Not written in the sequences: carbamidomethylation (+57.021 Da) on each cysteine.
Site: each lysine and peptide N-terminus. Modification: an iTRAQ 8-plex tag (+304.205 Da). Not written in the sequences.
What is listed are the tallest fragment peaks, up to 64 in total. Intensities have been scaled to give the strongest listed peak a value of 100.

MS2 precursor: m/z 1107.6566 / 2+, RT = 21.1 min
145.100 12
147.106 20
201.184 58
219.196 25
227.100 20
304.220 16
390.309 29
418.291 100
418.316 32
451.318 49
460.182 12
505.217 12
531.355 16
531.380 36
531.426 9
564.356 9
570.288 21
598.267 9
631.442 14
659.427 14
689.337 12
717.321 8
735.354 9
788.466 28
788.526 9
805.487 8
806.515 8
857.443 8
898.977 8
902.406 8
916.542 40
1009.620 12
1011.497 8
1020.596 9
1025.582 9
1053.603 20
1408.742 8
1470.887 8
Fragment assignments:
mz,ion
227.10,int(PE)
390.31,a1+
418.29,b1+
451.32,y1+
531.38,b2+
598.27,int(PEEEL)
631.44,a3+
659.43,b3+
788.53,y4-H2O+
806.52,y4+
898.98,y12++
916.54,b5+
1053.60,b6+
1408.74,b9+
Best match: LIQEQHPEEELIK - 99%
Precursor mass error: +21.2 ppm; Cleavages seen: 7 of 12; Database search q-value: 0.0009

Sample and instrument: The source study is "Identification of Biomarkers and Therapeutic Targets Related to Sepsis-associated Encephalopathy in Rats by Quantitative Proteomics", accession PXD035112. Origin (species): Rattus norvegicus. Sample conditions: strain: Sprague-Dawley; material: whole brain tissue; time: 24 h after surgery; mixed groups: cecal ligation and puncture sepsis and sham surgery. Protease used: trypsin. Mass spectrometer: TripleTOF 5600.